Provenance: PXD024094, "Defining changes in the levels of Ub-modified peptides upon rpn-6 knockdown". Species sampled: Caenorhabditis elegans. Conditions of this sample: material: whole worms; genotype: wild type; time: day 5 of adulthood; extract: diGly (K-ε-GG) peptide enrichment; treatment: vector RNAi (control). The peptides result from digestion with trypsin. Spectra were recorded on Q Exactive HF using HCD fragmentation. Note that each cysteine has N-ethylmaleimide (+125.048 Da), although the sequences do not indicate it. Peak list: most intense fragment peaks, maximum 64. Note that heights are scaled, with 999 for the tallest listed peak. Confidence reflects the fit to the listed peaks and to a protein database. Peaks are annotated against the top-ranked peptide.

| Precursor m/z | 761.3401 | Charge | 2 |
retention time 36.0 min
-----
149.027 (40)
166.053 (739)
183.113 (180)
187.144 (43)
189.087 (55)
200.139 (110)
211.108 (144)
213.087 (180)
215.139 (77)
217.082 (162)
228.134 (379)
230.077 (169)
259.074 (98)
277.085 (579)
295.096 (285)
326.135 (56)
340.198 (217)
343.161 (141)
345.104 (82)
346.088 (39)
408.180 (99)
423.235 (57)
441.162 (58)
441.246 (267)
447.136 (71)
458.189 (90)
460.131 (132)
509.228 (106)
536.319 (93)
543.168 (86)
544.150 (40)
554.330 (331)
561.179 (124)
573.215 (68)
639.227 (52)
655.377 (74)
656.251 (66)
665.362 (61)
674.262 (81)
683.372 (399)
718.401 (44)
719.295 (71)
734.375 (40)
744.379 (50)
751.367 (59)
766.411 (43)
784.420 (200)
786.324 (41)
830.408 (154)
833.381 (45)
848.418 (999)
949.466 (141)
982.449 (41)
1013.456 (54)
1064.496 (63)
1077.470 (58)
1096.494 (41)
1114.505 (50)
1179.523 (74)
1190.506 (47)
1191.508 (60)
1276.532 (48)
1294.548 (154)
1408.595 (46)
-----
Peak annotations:
y1 +M(ox): 166.053
y2 +E: 295.096
y3 +L: 408.180
y4 +T: 509.228
y5 +K(gg): 751.367
y6 +P: 848.418
y7 +T: 949.466
y8 +D: 1064.496
y9 +D: 1179.523
y10 +D: 1294.548
y11 +N: 1408.595
b2 +IN: 228.134
b3 +D: 343.161
b4 +D: 458.189
b5 +D: 573.215
b6 +T: 674.262
b8 +PK(gg): 1013.456
b9 +T: 1114.505
y2-H2O: 277.085
y6-CH4SO: 784.420
y6-H2O: 830.408
y10-H2O: 1276.532
b2-NH3: 211.108
b3-NH3: 326.135
b4-NH3: 441.162
b6-H2O: 656.251
b9-H2O: 1096.494
a2: 200.139
int TL-CO: 187.144
int DT-CO: 189.087
int TL: 215.139
int DT: 217.082
int ND: 230.077
int PK(gg): 340.198
int NDD: 345.104
int DDD: 346.088
int TPK(gg)-H2O: 423.235
int TPK(gg): 441.246
int DDDT: 447.136
int NDDD: 460.131
int PK(gg)TL: 554.330
int PK(gg)TLE: 683.372
Top hit: INDDDTPK(gg)TLEM(ox)
Match confidence: 99%
Modified residues: a diglycine remnant of ubiquitin on K8 and oxidation on M12; Error: -0.5 ppm; From protein: Small ubiquitin-related modifier (smo-1, P55853); Position in protein: 64-75; Neutral mass: 1520.666 Da